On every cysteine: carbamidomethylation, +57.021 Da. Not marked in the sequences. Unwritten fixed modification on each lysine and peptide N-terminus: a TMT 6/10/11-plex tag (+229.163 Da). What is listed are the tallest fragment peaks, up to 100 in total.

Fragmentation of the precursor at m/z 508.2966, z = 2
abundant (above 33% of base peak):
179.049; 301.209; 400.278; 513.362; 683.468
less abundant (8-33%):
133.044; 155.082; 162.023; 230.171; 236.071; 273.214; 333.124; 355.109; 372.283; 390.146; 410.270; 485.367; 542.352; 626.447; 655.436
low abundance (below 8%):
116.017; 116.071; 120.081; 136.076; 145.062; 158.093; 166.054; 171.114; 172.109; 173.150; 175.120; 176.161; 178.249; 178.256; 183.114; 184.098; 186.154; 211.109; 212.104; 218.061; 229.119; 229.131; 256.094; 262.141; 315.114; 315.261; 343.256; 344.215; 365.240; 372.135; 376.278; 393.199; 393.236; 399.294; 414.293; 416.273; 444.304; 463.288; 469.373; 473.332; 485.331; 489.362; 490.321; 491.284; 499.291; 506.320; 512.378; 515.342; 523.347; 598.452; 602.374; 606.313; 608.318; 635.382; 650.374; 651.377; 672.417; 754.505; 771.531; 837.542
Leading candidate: AVIIGPGC
ID confidence: 99%
Modified residues: only the fixed ones | Theoretical neutral mass: 1014.5735 Da | Mass error: +5.1 ppm | Bonds covered: 7 of 7 | From protein: Electron transfer flavoprotein alpha/beta-subunit (Dhaf_2775, B8FX80) | Species: Desulfitobacterium hafniense | Observed mass: 1014.579 Da | Termini: one end was not made by the enzyme | Residues the ladder does not order: none
Fragment assignments: y1+ = 179.049 | y2+ = 236.071 | y3+ = 333.124 | y4+ = 390.146 | b1+ = 301.209 | b2+ = 400.278 | b3+ = 513.362 | b4+ = 626.447 | b5+ = 683.468 | b7+ = 837.542 | y2-H2O+ = 218.061 | y3-H2O+ = 315.114 | y4-H2O+ = 372.135 | a1+ = 273.214 | a2+ = 372.283 | a3+ = 485.367 | a4+ = 598.452 | prec-H2O++ = 499.291 | GP internal = 155.082 | IG internal = 171.114 | GPG internal = 212.104 | immonium C(cam) = 133.044 | tag ion = 230.171

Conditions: Material from Desulfitobacterium hafniense DCB-2 was analysed. Proteins were subjected to digestion with trypsin. Precursors were fragmented using HCD; instrument: Orbitrap Fusion Lumos.